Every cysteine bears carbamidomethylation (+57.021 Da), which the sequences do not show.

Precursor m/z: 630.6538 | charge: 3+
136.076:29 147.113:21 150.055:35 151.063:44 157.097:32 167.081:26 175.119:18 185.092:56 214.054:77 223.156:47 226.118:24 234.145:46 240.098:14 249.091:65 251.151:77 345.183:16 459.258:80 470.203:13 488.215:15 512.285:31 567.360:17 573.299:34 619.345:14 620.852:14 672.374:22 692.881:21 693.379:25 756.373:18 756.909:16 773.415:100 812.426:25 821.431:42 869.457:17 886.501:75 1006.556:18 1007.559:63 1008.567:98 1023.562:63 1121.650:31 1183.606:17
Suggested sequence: TM(+15.99)EQFTIHLTVNPQSK (secure, 99%)
Modified residues: oxidation on M2
Monoisotopic mass: 1888.9353 Da
Mass error: +2.3 ppm
Matched intensity: 61%
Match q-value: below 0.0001
Organism: Homo sapiens
Measured neutral mass: 1888.940 Da
Stretches of unproven order: T1-M2, T6-I7, P13-Q14
Fragment ions:
773.42: y7
459.26: y4
251.15: IH internal
886.50: y8
249.09: b2
1023.56: y9
185.09: b2-CH4SO
223.16: IH-CO internal
234.15: y2
821.43: y14²⁺
573.30: y5
512.29: y9²⁺
693.38: y12²⁺ M+1
812.43: y14-H2O²⁺
226.12: PQ internal
672.37: y6
147.11: y1
692.88: y12²⁺
756.37: b13-NH3²⁺
345.18: y3-NH3
756.91: y13²⁺
619.35: y11²⁺

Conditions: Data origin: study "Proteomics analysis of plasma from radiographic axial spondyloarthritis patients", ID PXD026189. organism=Homo sapiens. The sample: material: depleted plasma; treatment: adalimumab; clinical group: axial spondyloarthritis, non-responder. Digestion enzyme: trypsin. Instrument of acquisition: Q Exactive HF.